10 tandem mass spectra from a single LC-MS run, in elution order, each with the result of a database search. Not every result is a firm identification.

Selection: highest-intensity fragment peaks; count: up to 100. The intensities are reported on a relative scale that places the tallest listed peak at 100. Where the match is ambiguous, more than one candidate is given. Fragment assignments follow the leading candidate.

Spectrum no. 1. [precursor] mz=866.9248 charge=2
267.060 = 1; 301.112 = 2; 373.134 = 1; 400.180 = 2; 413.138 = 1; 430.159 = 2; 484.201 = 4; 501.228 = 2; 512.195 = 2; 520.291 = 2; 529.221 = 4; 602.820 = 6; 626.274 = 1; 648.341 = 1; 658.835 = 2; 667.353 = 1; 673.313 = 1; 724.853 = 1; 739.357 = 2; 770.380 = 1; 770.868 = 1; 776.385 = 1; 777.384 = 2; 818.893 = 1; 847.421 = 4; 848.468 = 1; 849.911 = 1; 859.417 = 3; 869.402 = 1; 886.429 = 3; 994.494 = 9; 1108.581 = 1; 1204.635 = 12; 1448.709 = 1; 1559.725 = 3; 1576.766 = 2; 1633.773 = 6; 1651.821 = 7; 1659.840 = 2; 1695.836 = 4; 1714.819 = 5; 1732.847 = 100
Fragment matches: int(GQD) = 301.11; int(QDE) = 373.13; b4 = 400.18; int(GQDE) = 430.16; a5 = 501.23; b5-NH3 = 512.20; b5 = 529.22; y10^2+ = 602.82; b6 = 626.27; y5 = 648.34; y11-NH3^2+ = 658.84; y11^2+ = 667.35; y12^2+ = 724.85; b7 = 739.36; b14-H2O^2+ = 770.87; y6 = 776.39; y7 = 847.42; b8-NH3 = 869.40; b8 = 886.43; y8 = 994.49; y10 = 1204.64; y12 = 1448.71; y13-NH3 = 1559.73; y13 = 1576.77; y14 = 1633.77; precursor = 1732.85
Suggested sequence: VGQDEPLFAQEESKR - very strong, 99%
PTMs: none; Calculated monoisotopic mass: 1731.8428 Da; Share of listed intensity explained: 82%; Bond coverage: 10 of 14; Precursor neutral mass: 1731.835 Da

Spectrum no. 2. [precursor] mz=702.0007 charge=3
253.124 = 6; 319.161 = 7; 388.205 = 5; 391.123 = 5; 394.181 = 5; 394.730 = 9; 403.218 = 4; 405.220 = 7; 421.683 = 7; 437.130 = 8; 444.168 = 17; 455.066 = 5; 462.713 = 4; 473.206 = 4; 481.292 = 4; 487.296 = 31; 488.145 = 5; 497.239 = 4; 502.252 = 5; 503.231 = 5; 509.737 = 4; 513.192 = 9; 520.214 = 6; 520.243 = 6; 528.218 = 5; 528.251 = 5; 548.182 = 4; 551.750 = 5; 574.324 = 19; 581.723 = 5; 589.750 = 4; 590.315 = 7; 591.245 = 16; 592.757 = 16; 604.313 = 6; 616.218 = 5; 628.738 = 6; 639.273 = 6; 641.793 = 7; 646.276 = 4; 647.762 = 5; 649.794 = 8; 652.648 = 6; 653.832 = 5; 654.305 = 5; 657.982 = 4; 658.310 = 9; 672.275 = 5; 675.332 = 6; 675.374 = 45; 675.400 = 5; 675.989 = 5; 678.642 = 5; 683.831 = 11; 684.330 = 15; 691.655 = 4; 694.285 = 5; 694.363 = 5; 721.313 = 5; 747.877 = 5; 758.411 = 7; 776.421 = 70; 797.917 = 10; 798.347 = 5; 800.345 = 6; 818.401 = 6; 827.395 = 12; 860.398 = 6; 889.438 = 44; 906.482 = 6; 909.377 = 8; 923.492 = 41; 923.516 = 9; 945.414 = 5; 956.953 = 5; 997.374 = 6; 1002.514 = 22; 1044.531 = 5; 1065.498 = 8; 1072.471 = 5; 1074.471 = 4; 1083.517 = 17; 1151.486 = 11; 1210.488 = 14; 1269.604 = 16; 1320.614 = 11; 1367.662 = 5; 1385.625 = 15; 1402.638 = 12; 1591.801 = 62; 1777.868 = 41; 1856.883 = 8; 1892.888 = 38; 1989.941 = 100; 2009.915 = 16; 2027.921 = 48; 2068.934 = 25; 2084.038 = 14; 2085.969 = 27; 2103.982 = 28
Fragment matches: int(PWC[Carbamidomethyl]) = 444.17; y4 = 487.30; b5 = 513.19; y5 = 574.32; y6 = 675.37; y11^2+ = 683.83; y11^2+ iso1 = 684.33; b7-NH3 = 721.31; y12^2+ = 747.88; y7-H2O = 758.41; y7 = 776.42; b14-H2O^2+ = 800.35; y15^2+ = 889.44; y8 = 923.49; y9-H2O = 1065.50; y9 = 1083.52; y10 = 1269.60; y13 = 1591.80; y15 = 1777.87; y16 = 1892.89; y17 = 1989.94; precursor = 2103.98
Suggested sequence: NPDGEPKPWC[Carbamidomethyl]FTTSPSKR - very strong, 99%
PTMs: carbamidomethylation on C10; Calculated monoisotopic mass: 2102.9844 Da; Share of listed intensity explained: 51%; Bond coverage: 13 of 17; Precursor neutral mass: 2102.980 Da

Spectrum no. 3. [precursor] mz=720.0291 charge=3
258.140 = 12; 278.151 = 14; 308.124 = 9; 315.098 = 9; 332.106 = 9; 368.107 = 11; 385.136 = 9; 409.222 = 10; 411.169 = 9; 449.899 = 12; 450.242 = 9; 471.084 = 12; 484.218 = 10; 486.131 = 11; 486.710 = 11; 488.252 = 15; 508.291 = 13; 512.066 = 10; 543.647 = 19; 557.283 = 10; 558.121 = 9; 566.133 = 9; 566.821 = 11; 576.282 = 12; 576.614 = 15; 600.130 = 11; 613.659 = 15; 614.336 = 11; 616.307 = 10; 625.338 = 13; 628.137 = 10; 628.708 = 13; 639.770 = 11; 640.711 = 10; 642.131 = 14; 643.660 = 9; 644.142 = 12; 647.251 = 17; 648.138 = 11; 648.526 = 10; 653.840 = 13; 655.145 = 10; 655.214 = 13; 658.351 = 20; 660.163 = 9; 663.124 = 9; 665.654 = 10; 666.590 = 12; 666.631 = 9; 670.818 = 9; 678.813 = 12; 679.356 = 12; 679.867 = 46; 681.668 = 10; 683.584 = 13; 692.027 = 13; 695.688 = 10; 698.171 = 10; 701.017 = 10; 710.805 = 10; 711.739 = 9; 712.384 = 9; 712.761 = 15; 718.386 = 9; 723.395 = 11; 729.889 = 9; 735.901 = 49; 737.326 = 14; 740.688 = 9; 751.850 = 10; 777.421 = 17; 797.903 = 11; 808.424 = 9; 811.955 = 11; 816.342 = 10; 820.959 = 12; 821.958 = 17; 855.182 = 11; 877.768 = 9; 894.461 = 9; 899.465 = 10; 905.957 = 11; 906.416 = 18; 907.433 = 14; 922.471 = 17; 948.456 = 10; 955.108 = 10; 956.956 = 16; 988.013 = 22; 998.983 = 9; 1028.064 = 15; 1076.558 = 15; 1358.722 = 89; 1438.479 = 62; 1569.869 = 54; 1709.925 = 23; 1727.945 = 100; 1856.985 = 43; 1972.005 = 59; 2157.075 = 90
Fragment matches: int(DES) = 332.11; y12^2+ = 679.36; y19^3+ = 701.02; y13^2+ = 735.90; b15-NH3^2+ = 751.85; y15-H2O^2+ = 811.96; y15^2+ = 820.96; y8 = 894.46; b17^2+ = 906.42; b18-NH3^2+ = 948.46; b18^2+ = 956.96; y14 = 1569.87; y16-H2O = 1709.93; y16 = 1727.95; y17 = 1856.99; y18 = 1972.01
Suggested sequence: GEDESAVLHGLRPGTEYTVK - very strong, 99%
PTMs: none; Calculated monoisotopic mass: 2157.0702 Da; Share of listed intensity explained: 27%; Bond coverage: 11 of 19; Precursor neutral mass: 2157.065 Da

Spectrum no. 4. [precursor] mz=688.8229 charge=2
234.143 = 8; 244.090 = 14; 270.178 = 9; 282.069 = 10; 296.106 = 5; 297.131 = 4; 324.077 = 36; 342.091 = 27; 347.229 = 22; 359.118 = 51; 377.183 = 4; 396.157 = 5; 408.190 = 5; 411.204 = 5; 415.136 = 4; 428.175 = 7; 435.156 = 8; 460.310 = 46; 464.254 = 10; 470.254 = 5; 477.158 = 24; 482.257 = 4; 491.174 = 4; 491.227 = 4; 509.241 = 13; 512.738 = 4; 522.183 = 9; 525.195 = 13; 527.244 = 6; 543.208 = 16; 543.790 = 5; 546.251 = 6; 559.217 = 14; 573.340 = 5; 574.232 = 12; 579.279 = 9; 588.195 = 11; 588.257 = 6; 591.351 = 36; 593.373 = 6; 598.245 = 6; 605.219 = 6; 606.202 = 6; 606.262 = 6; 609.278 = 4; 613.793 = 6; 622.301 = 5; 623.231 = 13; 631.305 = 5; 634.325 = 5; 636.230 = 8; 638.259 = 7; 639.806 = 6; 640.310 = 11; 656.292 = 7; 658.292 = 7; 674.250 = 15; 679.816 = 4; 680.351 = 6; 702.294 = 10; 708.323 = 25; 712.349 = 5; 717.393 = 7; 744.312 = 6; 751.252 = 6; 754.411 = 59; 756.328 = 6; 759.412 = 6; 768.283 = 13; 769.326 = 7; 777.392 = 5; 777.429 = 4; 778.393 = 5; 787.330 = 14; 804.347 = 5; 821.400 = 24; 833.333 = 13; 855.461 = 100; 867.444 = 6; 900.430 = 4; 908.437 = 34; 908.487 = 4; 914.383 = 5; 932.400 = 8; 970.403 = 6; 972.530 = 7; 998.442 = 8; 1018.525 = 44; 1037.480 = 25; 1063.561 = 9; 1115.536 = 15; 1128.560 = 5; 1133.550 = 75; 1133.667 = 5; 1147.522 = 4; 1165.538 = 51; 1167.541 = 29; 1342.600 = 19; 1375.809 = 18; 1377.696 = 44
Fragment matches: y2 = 234.14; b2 = 244.09; b3-NH3 = 342.09; y3 = 347.23; b3 = 359.12; int(TYM) = 396.16; int(YMI) = 408.19; y4 = 460.31; int(TYMI) = 509.24; b4 = 522.18; int(DYTY) = 543.21; int(YTYM) = 559.22; y5-H2O = 573.34; y5 = 591.35; b5-H2O = 605.22; b5-NH3 = 606.20; y10-H2O^2+ = 622.30; b5 = 623.23; y10^2+ = 631.31; precursor-H2O^2+ = 679.82; y6 = 754.41; b6-H2O = 768.28; y7 = 855.46; y8 = 1018.53; y9-H2O = 1115.54; y9 = 1133.55
Suggested sequence: DQDYTYMILSK - very strong, 99%
PTMs: none; Calculated monoisotopic mass: 1375.6330 Da; Share of listed intensity explained: 45%; Bond coverage: 9 of 10; Precursor neutral mass: 1375.631 Da

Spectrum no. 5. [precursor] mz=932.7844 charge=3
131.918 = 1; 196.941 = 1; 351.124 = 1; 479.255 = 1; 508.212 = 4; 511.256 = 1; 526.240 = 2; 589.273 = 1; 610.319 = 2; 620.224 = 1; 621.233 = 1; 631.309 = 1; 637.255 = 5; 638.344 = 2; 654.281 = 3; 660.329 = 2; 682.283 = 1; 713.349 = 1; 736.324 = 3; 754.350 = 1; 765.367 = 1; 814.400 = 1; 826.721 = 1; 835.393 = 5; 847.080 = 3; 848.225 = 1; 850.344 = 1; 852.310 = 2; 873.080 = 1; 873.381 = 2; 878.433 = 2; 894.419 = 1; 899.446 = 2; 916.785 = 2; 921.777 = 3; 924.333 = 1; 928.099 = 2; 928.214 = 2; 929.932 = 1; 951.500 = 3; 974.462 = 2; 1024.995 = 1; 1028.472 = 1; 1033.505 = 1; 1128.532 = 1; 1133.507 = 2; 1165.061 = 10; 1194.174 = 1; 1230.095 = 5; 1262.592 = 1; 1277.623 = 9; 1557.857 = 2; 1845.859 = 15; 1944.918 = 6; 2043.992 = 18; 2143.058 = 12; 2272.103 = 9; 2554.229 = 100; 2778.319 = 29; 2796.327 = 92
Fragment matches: b5-NH3 = 508.21; int(PQGEVV) = 610.32; b6-NH3 = 637.26; b6 = 654.28; y6 = 660.33; y7-H2O = 713.35; b7-NH3 = 736.32; b8-NH3 = 835.39; y8 = 878.43; y21^2+ = 1165.06; y11 = 1277.62; y16 = 1845.86; y17 = 1944.92; y18 = 2043.99; y19 = 2143.06; y20 = 2272.10; y23 = 2554.23; precursor = 2796.33
Suggested sequence: QNPQGEVVVSNGYFVHYFAPSDVSR - strong, 90%
PTMs: none; Calculated monoisotopic mass: 2795.3303 Da; Share of listed intensity explained: 76%; Bond coverage: 10 of 24; Precursor neutral mass: 2795.331 Da

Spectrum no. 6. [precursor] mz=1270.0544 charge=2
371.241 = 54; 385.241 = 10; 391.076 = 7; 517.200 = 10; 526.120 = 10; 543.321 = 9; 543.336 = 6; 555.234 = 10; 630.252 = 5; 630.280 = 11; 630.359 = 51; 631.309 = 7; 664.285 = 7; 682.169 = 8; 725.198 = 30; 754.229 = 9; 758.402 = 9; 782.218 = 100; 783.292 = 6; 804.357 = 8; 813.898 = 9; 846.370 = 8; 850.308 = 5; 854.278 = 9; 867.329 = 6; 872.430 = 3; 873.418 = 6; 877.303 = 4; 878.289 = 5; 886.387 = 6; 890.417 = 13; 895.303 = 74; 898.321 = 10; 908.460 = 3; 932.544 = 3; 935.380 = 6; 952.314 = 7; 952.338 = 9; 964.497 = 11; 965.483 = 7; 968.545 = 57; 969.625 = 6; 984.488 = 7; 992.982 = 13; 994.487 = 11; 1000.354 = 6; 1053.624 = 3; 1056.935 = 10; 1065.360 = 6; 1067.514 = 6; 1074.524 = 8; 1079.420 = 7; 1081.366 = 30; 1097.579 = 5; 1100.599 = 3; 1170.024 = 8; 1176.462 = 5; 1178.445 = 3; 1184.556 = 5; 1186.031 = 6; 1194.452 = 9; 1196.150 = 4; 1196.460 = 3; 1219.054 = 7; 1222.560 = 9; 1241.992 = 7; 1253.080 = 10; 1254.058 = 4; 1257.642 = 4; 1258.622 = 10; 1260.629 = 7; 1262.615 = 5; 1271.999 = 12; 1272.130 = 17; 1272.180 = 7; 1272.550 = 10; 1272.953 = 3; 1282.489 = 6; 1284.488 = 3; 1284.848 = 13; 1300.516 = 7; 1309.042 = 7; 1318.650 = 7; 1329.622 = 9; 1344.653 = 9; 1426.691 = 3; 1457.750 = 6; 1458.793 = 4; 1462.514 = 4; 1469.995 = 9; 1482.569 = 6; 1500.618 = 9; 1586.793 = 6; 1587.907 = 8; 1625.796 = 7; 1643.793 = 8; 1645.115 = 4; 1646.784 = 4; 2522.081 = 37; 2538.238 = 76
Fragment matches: y3 = 371.24; y5 = 543.32; y6 = 630.36; b6-NH3 = 725.20; y7 = 758.40; b7-NH3 = 782.22; b8-NH3 = 895.30; b9-NH3 = 952.34; y9 = 968.55; b10-NH3 = 1081.37; y10 = 1097.58; b11-NH3 = 1194.45; y11 = 1257.64; b12 = 1282.49
Suggested sequence: C[Carbamidomethyl]SC[Carbamidomethyl]YGNGIGELAC[Carbamidomethyl]EPLQSTAPVR - strong, 90%
PTMs: carbamidomethylation on C1, carbamidomethylation on C3 and carbamidomethylation on C13; Calculated monoisotopic mass: 2538.1301 Da; Share of listed intensity explained: 39%; Bond coverage: 7 of 22; Precursor neutral mass: 2538.094 Da

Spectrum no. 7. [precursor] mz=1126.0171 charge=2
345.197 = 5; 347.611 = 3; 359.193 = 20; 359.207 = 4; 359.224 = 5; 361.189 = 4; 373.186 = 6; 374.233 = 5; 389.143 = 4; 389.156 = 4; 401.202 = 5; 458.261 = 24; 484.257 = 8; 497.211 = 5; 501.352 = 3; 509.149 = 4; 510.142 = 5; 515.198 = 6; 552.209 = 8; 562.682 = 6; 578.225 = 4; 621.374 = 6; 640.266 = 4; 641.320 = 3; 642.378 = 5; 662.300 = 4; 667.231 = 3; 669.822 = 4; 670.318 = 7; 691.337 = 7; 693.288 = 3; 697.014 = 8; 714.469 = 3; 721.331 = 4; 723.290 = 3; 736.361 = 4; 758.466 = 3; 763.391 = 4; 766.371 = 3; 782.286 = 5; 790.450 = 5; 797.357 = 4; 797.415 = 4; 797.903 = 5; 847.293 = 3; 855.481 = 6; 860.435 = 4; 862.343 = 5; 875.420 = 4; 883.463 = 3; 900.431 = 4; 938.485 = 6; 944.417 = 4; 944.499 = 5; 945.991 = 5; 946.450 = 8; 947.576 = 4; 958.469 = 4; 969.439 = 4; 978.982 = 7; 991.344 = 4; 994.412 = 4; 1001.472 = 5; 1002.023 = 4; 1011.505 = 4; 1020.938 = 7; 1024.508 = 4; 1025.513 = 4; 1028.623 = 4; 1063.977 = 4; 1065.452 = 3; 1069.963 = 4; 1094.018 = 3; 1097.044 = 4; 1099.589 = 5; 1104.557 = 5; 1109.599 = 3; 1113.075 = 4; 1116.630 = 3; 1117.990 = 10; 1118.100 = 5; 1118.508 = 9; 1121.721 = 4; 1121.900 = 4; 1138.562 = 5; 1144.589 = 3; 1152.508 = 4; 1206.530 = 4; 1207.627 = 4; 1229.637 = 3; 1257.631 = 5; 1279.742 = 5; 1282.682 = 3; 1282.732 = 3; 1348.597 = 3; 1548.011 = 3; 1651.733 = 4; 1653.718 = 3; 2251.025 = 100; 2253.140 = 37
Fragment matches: a3 = 345.20; y3 = 359.19; b3 = 373.19; y4 = 458.26; y6 = 642.38; b8 = 994.41; precursor-CH4SO^2+ = 1094.02; y11 = 1257.63; precursor = 2251.03
Suggested sequence: VLC[Carbamidomethyl]LDYDDSFSM[Oxidation]FLAVPDK - strong, 90%
PTMs: carbamidomethylation on C3 and oxidation on M12; Calculated monoisotopic mass: 2250.0225 Da; Share of listed intensity explained: 28%; Bond coverage: 5 of 18; Precursor neutral mass: 2250.020 Da

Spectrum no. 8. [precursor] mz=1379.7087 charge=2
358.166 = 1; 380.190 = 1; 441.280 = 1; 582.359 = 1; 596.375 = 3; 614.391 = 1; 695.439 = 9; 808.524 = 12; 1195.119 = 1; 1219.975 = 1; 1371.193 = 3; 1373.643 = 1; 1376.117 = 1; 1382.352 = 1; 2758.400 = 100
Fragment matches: y3-NH3 = 358.17; b7 = 596.38; b8 = 695.44; b9 = 808.52; y22^2+ = 1195.12; precursor-NH3^2+ = 1371.19; precursor = 2758.40
Suggested sequence: GGAALLIVLPDAAADYTVIDDEISAER - weak, 60%
Precursor neutral mass: 2757.403 Da

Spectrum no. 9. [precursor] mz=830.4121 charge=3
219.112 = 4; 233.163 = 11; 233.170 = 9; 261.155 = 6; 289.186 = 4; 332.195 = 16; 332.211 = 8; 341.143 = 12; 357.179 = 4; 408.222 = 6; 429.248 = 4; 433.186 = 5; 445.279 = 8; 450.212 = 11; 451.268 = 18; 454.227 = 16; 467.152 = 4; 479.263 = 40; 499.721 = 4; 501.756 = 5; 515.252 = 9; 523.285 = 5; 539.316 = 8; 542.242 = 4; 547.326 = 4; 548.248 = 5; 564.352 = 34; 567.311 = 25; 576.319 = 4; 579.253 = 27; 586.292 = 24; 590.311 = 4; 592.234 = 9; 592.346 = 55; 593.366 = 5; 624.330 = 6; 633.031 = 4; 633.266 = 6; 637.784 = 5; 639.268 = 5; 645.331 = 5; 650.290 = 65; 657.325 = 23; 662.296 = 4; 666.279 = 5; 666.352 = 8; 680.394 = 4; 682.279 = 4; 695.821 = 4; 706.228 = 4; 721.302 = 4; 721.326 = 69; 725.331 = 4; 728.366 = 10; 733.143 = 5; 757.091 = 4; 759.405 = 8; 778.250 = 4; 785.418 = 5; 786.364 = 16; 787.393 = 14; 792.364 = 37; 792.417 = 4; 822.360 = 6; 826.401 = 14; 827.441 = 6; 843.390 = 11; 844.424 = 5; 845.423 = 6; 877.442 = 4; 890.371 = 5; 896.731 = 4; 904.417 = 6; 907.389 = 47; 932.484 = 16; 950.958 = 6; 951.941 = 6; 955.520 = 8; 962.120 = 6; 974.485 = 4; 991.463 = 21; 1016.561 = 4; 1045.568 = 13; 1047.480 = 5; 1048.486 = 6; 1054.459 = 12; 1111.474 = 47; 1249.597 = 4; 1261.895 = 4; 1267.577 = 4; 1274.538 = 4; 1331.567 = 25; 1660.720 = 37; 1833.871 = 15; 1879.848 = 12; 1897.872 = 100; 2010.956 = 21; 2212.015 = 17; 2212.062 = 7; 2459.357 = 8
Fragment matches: int(FA) = 219.11; a2 = 233.16; b2 = 261.16; b3 = 332.20; int(PGAD) = 341.14; int(AFIP) = 429.25; y3-NH3 = 433.19; y3 = 450.21; a4 = 451.27; int(PGADL) = 454.23; b4 = 479.26; y4-CH4SO = 515.25; a5 = 564.35; int(PGADLI) = 567.31; y4 = 579.25; y5-CH4SO = 586.29; b5 = 592.35; y5-NH3 = 633.27; y5 = 650.29; y6-CH4SO = 657.33; y12^2+ = 666.28; y6 = 721.33; y7-CH4SO = 728.37; y7 = 792.36; y8-CH4SO = 843.39; y8-NH3 = 890.37; y8 = 907.39; b9 = 932.48; b10 = 1045.57; y10-CH4SO = 1047.48; y10-CH4SO iso1 = 1048.49; y9 = 1054.46; y10 = 1111.47; y11 = 1274.54; y12 = 1331.57; y18-CH4SO = 1833.87; y18-H2O = 1879.85; y18 = 1897.87; y19 = 2010.96; y21-NH3 = 2212.02
Suggested sequence: IFAFIPGADLIGYGFDAAAEQM[Oxidation]R - very strong, 99%
PTMs: oxidation on M22; Calculated monoisotopic mass: 2488.2097 Da; Share of listed intensity explained: 70%; Bond coverage: 16 of 22; Precursor neutral mass: 2488.214 Da

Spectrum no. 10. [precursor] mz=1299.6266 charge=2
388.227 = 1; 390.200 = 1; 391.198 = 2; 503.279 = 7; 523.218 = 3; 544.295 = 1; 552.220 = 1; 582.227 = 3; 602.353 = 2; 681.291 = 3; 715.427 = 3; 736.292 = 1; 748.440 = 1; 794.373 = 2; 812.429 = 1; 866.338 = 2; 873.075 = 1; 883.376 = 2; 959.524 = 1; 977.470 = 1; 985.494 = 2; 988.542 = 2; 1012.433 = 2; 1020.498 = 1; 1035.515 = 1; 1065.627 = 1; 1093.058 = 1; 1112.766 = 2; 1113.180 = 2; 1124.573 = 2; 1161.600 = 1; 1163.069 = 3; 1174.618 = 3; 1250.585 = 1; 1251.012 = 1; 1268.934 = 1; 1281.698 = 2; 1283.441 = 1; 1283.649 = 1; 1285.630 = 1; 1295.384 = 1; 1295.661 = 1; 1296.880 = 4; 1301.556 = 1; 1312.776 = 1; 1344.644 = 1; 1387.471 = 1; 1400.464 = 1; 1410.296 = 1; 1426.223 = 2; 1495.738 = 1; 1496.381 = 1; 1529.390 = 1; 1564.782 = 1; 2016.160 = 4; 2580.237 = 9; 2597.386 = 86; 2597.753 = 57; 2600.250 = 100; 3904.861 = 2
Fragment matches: y4 = 390.20; y5 = 503.28; y6 = 602.35; y7 = 715.43; b6 = 736.29; b7-NH3 = 866.34; b7 = 883.38; y9 = 988.54; b8 = 1012.43; y21^2+ = 1163.07; y11 = 1174.62
Suggested sequence: SWNYGQFEEGILDAC[Carbamidomethyl]LLVLDAGK - strong, 90%
PTMs: carbamidomethylation on C15; Calculated monoisotopic mass: 2597.2472 Da; Share of listed intensity explained: 8%; Bond coverage: 10 of 22; Precursor neutral mass: 2597.239 Da

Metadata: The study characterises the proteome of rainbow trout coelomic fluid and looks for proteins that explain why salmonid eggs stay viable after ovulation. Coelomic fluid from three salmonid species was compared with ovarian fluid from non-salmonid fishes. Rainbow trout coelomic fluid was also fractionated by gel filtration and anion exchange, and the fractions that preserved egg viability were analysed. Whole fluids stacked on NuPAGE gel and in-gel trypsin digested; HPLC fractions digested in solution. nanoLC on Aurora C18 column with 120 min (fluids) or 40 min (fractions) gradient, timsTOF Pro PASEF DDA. Enzyme: trypsin. Spectra from timsTOF Pro.